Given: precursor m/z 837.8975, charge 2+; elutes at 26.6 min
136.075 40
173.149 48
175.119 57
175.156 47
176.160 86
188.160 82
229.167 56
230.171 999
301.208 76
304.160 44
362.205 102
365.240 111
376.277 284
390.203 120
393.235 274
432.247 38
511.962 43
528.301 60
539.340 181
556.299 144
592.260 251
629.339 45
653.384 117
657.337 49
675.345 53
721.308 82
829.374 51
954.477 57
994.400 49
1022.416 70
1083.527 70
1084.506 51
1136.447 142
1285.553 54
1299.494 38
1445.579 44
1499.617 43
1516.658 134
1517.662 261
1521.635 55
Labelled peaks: y1 +K[TMT6plex] 376.277, y2 +Y 539.340, y3 +N 653.384, y5 +DW 954.477, y6 +E 1083.527, b1 +[TMT6plex]-C[Carbamidomethyl] 390.203, b3 +SD 592.260, b4 +E 721.308, b6 +DW 1022.416, b7 +N 1136.447, b8 +Y 1299.494, a1 362.205, parent-17(2+) 829.374, Imm-Y 136.075, cleaved tag 230.171
Likeliest peptide: [TMT6plex]-C[Carbamidomethyl]SDEDWNYK[TMT6plex]
Posterior probability: 0.99
Not ruled out: nothing close
Modified residues: a TMT 6/10/11-plex tag on the N-terminus, carbamidomethylation on C1 and a TMT 6/10/11-plex tag on K9
Formula: C67[13C]8H109N15[15N]2O24S
Theoretical neutral mass: 1673.7761 Da
Precursor error: +2.6 ppm
Intensity explained: 57%
Taxon: Homo sapiens
Measured neutral mass: 1673.780 Da
Residues whose order the peaks leave open: S2-D3, D5-W6

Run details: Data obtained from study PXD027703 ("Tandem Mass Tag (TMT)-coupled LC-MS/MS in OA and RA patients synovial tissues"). The biological source of the sample is Homo sapiens. The sample: run type: fraction series; material: synovial tissue; mixed groups: rheumatoid arthritis pools and osteoarthritis pools; extract: high pH reversed-phase peptide fraction. The peptides result from digestion with trypsin. Spectra were acquired by HCD fragmentation; the instrument was Q Exactive.